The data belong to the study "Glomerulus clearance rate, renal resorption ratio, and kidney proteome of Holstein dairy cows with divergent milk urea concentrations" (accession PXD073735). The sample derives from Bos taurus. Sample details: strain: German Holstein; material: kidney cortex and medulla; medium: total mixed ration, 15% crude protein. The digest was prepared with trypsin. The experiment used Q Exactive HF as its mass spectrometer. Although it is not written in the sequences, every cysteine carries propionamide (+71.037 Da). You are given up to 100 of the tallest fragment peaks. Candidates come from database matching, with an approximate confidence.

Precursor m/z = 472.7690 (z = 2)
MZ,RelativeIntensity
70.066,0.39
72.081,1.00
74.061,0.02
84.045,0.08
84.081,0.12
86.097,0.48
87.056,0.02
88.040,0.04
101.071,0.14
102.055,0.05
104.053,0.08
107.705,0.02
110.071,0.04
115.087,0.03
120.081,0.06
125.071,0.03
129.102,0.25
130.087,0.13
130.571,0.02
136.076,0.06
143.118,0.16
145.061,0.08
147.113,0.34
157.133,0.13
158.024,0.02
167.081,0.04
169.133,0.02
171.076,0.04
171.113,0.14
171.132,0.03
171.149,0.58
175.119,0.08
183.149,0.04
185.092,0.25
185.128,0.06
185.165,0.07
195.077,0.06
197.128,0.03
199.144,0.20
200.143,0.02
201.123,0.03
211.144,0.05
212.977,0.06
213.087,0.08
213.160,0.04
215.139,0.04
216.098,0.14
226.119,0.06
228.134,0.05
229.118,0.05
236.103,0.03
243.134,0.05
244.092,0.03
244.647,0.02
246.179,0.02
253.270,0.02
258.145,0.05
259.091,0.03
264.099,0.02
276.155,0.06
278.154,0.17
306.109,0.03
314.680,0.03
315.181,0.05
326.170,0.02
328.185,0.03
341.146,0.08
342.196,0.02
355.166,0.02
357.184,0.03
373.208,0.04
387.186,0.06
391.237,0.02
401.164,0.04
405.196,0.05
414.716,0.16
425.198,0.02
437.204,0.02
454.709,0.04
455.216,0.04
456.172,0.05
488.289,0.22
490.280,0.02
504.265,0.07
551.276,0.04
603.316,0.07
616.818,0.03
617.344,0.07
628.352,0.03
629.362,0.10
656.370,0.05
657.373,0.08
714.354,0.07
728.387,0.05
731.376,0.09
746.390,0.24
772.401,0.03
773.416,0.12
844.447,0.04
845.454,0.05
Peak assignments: {"y1 +K": 147.113, "y2 +E": 276.155, "y3 +E": 405.196, "y4 +V": 504.265, "y5 +I": 617.344, "y6 +E": 746.390, "y7 +V": 845.454, "b2 +VV": 199.144, "b3 +E": 328.185, "y1-H2O": 129.102, "y1-NH3": 130.087, "y2-H2O": 258.145, "y3-H2O": 387.186, "y6-H2O": 728.387, "y7-NH3++": 414.716, "a2": 171.149, "internal-IV-CO": 185.165, "internal-VE-CO": 201.123, "internal-IV": 213.160, "internal-EI-CO": 215.139, "internal-VE": 229.118, "internal-EI": 243.134, "internal-EE": 259.091, "Imm-V": 72.081, "Imm-E-H2O": 84.045, "Imm-K-NH3": 84.081, "Imm-L/I": 86.097, "Imm-E": 102.055}
Assignment: VVEIVEEK, 0.99
Mods: none; Molecular formula: C42H73N9O15; Precursor mass error: +0.9 ppm; Bond coverage: 7 of 7; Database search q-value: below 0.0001
Probably co-isolated: DPQDPIMK [z=2] - b2 213.087, y2 278.154, b3 341.146, y3 391.237, b4 456.172, y4 488.289, y5 603.316, y6 731.376